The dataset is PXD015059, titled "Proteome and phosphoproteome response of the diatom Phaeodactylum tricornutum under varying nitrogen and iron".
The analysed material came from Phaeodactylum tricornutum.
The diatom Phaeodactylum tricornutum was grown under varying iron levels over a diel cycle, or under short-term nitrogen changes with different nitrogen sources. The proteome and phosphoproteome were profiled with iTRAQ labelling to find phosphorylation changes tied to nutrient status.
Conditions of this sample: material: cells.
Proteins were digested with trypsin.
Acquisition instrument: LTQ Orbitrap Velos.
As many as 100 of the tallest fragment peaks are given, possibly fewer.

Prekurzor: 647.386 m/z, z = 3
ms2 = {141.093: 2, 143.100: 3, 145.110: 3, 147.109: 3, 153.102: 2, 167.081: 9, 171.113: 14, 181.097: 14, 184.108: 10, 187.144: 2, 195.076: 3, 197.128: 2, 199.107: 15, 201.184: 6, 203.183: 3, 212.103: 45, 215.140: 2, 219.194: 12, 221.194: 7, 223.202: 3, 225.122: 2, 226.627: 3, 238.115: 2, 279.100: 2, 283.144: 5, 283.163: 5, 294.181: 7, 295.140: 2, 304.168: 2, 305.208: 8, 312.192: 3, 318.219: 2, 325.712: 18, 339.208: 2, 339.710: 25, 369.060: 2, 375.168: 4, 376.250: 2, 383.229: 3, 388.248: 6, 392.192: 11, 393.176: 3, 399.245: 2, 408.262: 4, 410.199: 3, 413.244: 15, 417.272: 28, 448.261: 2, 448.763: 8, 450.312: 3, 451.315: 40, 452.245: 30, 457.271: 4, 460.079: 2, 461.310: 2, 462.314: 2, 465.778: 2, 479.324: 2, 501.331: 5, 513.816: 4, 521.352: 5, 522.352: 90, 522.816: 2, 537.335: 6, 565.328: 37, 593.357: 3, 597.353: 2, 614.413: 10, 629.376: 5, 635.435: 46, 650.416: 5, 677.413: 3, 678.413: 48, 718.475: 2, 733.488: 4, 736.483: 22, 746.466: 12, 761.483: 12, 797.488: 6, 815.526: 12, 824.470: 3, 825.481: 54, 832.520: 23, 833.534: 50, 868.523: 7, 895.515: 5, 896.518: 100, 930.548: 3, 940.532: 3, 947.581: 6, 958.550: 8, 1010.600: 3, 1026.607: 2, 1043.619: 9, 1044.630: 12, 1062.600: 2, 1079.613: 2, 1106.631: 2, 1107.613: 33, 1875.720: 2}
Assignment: [iTRAQ8plex]-M[Oxidation]IIFAPNPTIAK[iTRAQ8plex]
Match confidence: 99%
Modified residues: an iTRAQ 8-plex tag on the N-terminus, oxidation on M1 and an iTRAQ 8-plex tag on K12 | Share of listed intensity explained: 77% | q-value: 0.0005 | Protein: 60S ribosomal protein L18a (PTTT1_LOCUS14136, A0A8J9T2G5) | Species: Phaeodactylum tricornutum | Order not shown by the fragments: none
Peaks accounted for: 171.113 int. PT-CO, 181.097 int. PT-H2O, 184.108 int. PN-CO, 187.144 int. TI-CO, 197.128 int. TI-H2O, 199.107 int. PT, 212.103 int. PN, 215.140 int. TI, 294.181 int. PTI-H2O, 305.208 whole tag, 312.192 int. PTI, 318.219 y3^2, 383.229 int. PTIA, 408.262 y5-H2O^2, 410.199 int. PNPT, 417.272 y5^2, 451.315 y1, 452.245 b1, 465.778 y6-NH3^2, 501.331 b2-CH4SO, 513.816 y7-H2O^2, 522.352 y2, 522.816 y7^2, 537.335 a2, 565.328 b2, 614.413 b3-CH4SO, 635.435 y3, 650.416 a3, 678.413 b3, 718.475 y4-H2O, 736.483 y4, 761.483 b4-CH4SO, 797.488 a4, 815.526 y5-H2O, 825.481 b4, 832.520 b5-CH4SO, 833.534 y5, 868.523 a5, 896.518 b5, 930.548 y6-NH3, 947.581 y6, 1043.619 b7-CH4SO, 1044.630 y7, 1079.613 a7, 1107.613 b7